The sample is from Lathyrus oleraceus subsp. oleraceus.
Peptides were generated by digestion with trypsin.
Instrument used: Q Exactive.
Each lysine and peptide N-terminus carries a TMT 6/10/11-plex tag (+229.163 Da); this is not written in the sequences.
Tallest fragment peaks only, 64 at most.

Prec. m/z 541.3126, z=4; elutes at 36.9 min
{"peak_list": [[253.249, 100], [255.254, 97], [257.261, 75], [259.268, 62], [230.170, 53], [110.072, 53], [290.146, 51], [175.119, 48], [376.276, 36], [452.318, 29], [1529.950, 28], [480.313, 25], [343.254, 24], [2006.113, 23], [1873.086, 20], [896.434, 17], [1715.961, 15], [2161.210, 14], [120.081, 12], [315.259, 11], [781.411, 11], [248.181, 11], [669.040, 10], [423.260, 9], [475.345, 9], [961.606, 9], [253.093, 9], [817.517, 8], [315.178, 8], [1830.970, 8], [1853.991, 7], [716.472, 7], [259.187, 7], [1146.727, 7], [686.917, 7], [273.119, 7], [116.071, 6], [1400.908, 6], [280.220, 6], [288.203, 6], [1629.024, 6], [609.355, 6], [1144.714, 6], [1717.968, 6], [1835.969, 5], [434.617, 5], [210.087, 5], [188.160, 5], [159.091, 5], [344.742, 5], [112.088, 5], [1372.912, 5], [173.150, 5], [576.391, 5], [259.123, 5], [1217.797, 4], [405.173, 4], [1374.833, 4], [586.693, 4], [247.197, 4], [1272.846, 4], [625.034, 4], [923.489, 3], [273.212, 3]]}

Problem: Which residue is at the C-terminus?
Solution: Arginine, i.e. R.

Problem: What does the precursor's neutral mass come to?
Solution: Take the m/z, subtract 1.00728, multiply what remains by 4, and you get 2161.221 Da.

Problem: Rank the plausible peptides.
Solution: KEEVKVEVEDDR
ID confidence: confident

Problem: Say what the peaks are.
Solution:
ion	m/z
R-NH3 immonium	112.09
y1	175.12
intact tag	230.17
y2-NH3	273.12
y2	290.15
y3	405.17
b3 2+	423.26
b5 3+	434.62
b9 3+	586.69
b10 3+	625.03
b2	716.47
a3	817.52
a6	1372.91
b6	1400.91
b7	1529.95
b8	1629.02
b10	1873.09

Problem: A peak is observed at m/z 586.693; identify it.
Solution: Assignment for m/z 586.693: b9 3+, i.e. the first 9 residues (KEEVKVEVE), charge 3+.